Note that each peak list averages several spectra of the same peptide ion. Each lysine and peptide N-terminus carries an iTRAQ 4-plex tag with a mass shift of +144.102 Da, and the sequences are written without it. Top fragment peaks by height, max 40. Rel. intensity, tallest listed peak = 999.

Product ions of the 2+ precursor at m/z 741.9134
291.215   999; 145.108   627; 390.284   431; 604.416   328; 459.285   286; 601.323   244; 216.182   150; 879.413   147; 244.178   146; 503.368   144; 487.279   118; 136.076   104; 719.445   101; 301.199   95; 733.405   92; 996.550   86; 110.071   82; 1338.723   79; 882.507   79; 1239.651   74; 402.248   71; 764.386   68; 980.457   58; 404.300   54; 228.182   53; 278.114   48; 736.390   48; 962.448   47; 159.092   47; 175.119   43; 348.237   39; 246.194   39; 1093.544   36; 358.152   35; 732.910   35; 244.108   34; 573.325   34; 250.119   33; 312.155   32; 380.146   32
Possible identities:
#1 VGWNYDTLVK, secure, 99%
Modified residues: only the fixed ones
Chemical formula: C64[13C]6H107N15[15N]2O18
Order taken from the database: none
Assignments: 136.076 Imm-Y | 145.108 cleaved tag | 159.092 Imm-W | 216.182 a1 | 244.108 GW internal | 244.178 b1 | 250.119 NY-CO internal | 278.114 NY internal | 291.215 y1 | 301.199 b2 | 358.152 GWN internal | 380.146 YDT internal | 390.284 y2 | 459.285 a3 | 487.279 b3 | 503.368 y3 | 573.325 a4 | 601.323 b4 | 604.416 y4 | 719.445 y5 | 732.910 precursor-H2O²⁺ | 733.405 precursor-NH3²⁺ | 736.390 a5 | 764.386 b5 | 879.413 b6 | 882.507 y6 | 962.448 b7-H2O | 980.457 b7 | 996.550 y7 | 1093.544 b8 | 1239.651 y9

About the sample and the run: In terms of species, the sample is from Plasmodium falciparum. Peptides were fragmented with HCD.